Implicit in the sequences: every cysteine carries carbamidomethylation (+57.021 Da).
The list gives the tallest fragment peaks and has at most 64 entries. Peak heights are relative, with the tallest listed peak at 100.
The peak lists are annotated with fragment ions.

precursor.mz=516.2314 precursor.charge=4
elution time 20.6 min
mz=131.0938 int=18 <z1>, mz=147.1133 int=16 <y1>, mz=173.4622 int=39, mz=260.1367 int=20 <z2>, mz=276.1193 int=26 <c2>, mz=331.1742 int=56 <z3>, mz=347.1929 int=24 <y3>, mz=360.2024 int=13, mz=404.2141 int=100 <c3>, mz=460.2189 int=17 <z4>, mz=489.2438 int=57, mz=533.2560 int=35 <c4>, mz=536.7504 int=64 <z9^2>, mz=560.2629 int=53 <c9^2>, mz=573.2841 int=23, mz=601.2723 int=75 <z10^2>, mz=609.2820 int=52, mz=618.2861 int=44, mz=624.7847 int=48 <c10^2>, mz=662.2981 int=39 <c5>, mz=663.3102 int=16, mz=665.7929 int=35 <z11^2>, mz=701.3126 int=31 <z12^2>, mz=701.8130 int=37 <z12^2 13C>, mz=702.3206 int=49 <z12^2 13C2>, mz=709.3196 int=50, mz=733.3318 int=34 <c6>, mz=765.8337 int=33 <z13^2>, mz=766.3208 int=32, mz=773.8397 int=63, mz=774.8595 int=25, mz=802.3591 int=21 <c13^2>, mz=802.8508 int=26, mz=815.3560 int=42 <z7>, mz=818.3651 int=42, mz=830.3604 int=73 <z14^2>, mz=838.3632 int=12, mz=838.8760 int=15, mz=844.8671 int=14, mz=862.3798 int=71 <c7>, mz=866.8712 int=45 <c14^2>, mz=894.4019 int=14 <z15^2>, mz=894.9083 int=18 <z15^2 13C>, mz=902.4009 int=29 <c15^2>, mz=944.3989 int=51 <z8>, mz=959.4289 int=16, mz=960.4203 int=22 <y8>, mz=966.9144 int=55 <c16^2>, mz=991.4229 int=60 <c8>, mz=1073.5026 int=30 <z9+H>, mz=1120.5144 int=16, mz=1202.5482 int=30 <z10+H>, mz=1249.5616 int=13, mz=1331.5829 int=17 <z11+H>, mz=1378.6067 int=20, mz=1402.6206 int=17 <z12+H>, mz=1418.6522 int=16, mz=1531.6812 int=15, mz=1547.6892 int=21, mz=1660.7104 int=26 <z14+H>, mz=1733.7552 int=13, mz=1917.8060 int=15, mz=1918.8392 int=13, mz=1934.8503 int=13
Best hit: EEKEEAEEKEEEPEAEK (prob. 0.99)
Modified residues: none
Molecular formula: C84H132N20O40
Theoretical neutral mass: 2060.8910 Da
Precursor error: +2.7 ppm
Backbone bonds with an ion: 13 of 16

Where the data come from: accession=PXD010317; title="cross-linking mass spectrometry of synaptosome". Taxon: Mus musculus. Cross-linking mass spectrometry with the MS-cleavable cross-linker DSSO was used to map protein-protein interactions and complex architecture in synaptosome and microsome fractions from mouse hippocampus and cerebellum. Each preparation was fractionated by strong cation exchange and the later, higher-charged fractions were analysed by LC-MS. Sample conditions: run type: fraction series; strain: C57BL/6; material: cerebellum; extract: synaptosome fraction; treatment: DSSO cross-linking; fraction: SCX fraction 17. Protease used: trypsin. Run on LTQ Orbitrap Elite, fragmented with ETD.